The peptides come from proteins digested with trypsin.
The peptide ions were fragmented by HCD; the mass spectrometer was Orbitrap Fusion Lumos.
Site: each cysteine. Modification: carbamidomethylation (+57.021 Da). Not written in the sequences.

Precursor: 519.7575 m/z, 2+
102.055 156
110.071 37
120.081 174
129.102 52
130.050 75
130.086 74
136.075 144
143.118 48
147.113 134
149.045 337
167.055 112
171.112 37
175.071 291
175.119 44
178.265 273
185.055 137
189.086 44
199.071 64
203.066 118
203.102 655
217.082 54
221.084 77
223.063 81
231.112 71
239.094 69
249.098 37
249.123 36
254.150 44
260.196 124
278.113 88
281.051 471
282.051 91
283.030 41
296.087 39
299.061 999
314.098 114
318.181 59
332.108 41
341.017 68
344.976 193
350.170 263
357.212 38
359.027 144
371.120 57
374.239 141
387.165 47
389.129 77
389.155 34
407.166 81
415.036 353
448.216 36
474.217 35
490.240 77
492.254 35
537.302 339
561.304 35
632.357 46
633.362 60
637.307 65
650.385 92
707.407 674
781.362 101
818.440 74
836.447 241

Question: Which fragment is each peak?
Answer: 147.113 = y(1) | 260.196 = y(2) | 374.239 = y(3) | 537.302 = y(4) | 650.385 = y(5) | 707.407 = y(6) | 836.447 = y(7) | 203.066 = b(2) | 332.108 = b(3) | 389.129 = b(4) | 129.102 = y(1)-H2O | 130.086 = y(1)-NH3 | 357.212 = y(3)-NH3 | 633.362 = y(5)-NH3 | 818.440 = y(7)-H2O | 185.055 = b(2)-H2O | 314.098 = b(3)-H2O | 371.120 = b(4)-H2O | 175.071 = a(2) | 448.216 = int. GIYN | 102.055 = imm E | 136.075 = imm Y

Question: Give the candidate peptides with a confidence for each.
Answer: DSEGIYNLK
Conf.: 99%

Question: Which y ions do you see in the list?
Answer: y1, y2, y3, y4, y5, y6 and y7.

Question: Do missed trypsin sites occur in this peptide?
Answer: No.

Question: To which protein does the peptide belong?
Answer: Carboxymethylenebutenolidase homolog (CMBL, A0A096MSN0, Papio anubis), residues 160 to 168.